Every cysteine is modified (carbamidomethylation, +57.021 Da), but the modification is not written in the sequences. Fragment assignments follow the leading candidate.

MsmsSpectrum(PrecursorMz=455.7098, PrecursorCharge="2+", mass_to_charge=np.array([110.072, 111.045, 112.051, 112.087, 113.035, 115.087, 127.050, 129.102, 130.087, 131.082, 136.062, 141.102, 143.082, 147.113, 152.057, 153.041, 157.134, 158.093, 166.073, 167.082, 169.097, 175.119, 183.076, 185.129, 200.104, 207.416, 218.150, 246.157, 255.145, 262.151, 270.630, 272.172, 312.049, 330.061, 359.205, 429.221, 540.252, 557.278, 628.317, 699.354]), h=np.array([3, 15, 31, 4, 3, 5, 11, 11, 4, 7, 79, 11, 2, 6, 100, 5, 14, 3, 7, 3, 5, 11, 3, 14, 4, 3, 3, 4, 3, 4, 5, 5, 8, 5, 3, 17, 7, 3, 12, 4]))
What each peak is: imm(R-NH3) (112.087) | a2 (157.134) | y1-NH3 (158.093) | y1 (175.119) | b2 (185.129) | y2 (246.157) | y5-H3PO4 (429.221) | y6-H3PO4 (557.278) | y7-H3PO4 (628.317) | y8-H3PO4 (699.354)
Rank 1: LAAQGGS(+79.97)AR (firm)
Modifications: phosphorylation on S7
Formula: C33H60N13O15P
Theoretical neutral mass: 909.4069 Da
Intensity explained: 19%
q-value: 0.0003
Source protein: Cell polarity protein (NCU00622, Q7SI30)
Residues: 795-803
Taxon: Neurospora crassa
Measured neutral mass: 909.405 Da
Order not fixed by the main ion series: L1-A2, A3-S7

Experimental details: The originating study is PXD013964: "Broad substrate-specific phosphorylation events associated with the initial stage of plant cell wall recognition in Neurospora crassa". Derived from Neurospora crassa. Recorded for this sample: strain: FGSC 2489; genotype: wild type; medium: Vogel's salts, pre-grown on 2% sucrose; treatment: glucomannodextrins; dose: 2 mM; time: 2 minute; extract: IMAC phosphopeptide enrichment. Cleaved with trypsin. The instrument used was Q Exactive.